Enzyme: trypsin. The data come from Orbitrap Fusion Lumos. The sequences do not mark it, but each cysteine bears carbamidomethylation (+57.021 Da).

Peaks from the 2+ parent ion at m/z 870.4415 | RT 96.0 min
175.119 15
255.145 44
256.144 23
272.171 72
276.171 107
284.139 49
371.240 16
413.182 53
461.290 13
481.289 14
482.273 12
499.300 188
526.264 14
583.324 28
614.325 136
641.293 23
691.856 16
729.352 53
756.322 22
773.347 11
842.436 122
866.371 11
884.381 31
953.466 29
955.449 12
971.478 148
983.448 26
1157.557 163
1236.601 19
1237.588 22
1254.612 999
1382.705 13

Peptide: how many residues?
Its length is 14 residues.

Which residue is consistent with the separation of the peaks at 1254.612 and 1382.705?
Gap of 128.093 observed, consistent with residue mass 128.095 for lysine (K).

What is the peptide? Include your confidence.
[Gln->pyro-Glu]-QVFKPWELDDQVPR, 0.99

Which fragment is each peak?
175.119 y1; 272.171 y2; 371.240 y3; 499.300 y4; 614.325 y5; 729.352 y6; 842.436 y7; 971.478 y8; 1157.557 y9; 1254.612 y10; 1382.705 y11; 691.856 y11 2+; 583.324 b5; 255.145 y2-NH3; 481.289 y4-H2O; 482.273 y4-NH3; 953.466 y8-H2O; 1236.601 y10-H2O; 1237.588 y10-NH3; 256.144 int PW-CO; 276.171 int FK; 284.139 int PW; 413.182 int PWE; 526.264 int PWEL; 641.293 int PWELD; 756.322 int PWELDD